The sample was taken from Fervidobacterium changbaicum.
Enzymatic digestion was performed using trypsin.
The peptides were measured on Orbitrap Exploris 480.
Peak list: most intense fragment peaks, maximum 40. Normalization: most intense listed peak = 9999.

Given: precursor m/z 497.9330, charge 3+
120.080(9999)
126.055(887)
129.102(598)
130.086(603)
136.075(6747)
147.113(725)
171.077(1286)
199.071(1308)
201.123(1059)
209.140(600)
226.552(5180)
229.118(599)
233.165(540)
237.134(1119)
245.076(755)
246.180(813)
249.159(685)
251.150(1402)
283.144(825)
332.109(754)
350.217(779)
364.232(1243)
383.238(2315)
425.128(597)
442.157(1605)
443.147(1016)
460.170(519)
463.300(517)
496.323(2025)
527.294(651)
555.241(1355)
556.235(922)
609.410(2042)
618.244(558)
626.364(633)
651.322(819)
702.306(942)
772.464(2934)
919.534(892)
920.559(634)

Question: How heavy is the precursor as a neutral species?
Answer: 1490.777 Da, calculated as (m/z − 1.00728) × 3.

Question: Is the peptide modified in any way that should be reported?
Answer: Nope.

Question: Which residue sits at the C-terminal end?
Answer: K, lysine.

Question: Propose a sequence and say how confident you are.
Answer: QSEDLFYLLHVK
Reliability: very strong, 99%

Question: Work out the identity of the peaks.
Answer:
immonium F: 120.080
y1-18: 129.102
y1-17: 130.086
immonium Y: 136.075
y1: 147.113
b2-17: 199.071
int. DL-28: 201.123
int. HV-28: 209.140
int. DL: 229.118
int. HV: 237.134
int. ED: 245.076
y2: 246.180
int. LH: 251.150
int. SED: 332.109
int. LHV: 350.217
int. LLH: 364.232
y3: 383.238
b4-18: 442.157
b4-17: 443.147
b4: 460.170
int. LLHV: 463.300
y4: 496.323
int. YLLH: 527.294
b5-18: 555.241
b5-17: 556.235
y5: 609.410
b6-18: 702.306
y6: 772.464
y7: 919.534